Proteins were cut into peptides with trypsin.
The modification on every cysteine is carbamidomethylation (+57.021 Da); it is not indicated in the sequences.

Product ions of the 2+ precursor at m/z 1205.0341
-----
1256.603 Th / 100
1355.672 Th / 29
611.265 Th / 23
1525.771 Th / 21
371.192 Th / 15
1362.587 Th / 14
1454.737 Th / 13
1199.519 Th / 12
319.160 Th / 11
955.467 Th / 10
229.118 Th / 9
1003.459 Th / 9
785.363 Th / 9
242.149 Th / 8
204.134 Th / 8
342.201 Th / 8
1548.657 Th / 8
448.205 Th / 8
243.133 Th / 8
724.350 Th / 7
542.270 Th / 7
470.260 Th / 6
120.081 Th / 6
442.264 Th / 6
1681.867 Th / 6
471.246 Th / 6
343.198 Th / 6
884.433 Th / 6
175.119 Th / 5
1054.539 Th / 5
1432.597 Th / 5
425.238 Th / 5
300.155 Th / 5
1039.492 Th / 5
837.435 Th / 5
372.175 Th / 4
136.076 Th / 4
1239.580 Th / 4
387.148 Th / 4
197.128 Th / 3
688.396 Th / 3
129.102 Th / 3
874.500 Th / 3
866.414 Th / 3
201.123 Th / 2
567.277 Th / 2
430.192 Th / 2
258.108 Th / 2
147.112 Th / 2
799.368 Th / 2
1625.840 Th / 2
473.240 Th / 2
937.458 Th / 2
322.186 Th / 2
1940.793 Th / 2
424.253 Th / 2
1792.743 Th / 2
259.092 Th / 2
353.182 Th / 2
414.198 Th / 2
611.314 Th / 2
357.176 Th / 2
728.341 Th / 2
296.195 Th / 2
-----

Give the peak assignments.
F immonium 120.081, y1-H2O 129.102, Y immonium 136.076, y1 147.112, y2 204.134, b3 242.149, int. GIE 300.155, y3 319.160, int. IEV 342.201, a4 343.198, b4-H2O 353.182, b4 371.192, y4-H2O 430.192, a5 442.264, y4 448.205, b5 470.260, y5 611.265, y6 724.350, y7 837.435, y9 1039.492, y10 1199.519, y11 1362.587, y12 1548.657, y14 1792.743

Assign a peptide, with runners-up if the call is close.
AGIEVFDEWYCSDLIYEDGK (prob. 99%)

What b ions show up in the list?
b3, b4 and b5.